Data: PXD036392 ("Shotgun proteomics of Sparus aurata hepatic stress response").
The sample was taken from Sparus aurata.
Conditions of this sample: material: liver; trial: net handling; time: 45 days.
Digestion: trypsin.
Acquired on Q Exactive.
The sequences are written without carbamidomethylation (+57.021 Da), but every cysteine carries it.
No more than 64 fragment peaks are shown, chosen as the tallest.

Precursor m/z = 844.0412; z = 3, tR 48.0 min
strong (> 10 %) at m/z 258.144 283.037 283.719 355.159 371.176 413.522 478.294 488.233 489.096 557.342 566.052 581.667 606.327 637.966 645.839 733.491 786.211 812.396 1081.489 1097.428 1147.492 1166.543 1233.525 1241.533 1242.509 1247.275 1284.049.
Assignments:
488.23	y4
1233.53	y11
812.40	b7
1166.54	b10
258.14	y2-H2O
355.16	int PEQ
371.18	int PIC
Match: DPTKPICPEQMSNDAETQPDEK
Confidence in the match: low, 60%